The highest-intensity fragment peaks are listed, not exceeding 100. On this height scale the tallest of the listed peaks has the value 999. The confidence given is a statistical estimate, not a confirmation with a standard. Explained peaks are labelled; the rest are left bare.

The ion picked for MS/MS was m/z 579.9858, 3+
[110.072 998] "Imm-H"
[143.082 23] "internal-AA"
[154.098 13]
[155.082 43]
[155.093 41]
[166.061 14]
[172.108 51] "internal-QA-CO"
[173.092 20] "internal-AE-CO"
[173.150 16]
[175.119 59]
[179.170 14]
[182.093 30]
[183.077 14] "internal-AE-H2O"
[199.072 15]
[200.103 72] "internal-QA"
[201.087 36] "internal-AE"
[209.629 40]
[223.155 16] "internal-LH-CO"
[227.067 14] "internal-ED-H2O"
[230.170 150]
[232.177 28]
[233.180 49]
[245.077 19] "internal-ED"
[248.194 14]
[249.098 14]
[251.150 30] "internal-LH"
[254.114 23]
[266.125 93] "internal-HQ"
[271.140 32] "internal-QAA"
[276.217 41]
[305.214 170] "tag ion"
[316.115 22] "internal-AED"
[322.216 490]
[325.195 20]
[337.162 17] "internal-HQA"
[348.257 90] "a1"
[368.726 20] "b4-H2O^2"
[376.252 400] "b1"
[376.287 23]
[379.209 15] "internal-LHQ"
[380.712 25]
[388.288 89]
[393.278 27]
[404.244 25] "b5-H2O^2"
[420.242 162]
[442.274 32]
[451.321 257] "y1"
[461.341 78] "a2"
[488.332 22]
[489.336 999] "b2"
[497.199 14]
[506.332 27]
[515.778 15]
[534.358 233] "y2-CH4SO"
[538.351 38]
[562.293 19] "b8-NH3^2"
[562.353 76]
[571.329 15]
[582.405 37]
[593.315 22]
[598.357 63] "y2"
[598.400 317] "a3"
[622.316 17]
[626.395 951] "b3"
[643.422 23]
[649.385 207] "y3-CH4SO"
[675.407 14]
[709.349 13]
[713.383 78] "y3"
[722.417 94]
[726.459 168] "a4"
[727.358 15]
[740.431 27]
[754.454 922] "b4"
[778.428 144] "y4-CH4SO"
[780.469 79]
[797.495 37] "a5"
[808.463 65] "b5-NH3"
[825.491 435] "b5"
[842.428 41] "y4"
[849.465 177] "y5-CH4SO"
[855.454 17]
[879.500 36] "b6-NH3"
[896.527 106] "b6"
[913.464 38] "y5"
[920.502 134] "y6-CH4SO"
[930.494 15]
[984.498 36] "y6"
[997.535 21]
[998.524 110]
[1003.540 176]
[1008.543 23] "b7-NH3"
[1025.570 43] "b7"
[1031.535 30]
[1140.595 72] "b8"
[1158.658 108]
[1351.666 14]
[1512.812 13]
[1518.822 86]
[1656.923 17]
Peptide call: (tmtpro)-ALHQAAEDM(ox)K(tmtpro)
Confidence: almost certain
Close rivals: n/a
Molecular formula: C62[13C]14H126N16[15N]4O23S
Mass error: -1.2 ppm

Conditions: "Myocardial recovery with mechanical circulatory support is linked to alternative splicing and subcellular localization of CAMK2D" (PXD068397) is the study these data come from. The sample derives from Homo sapiens. Cleaved with trypsin. Instrument: Q Exactive HF-X. Charge deconvolution was applied to those fragments whose charge was readable.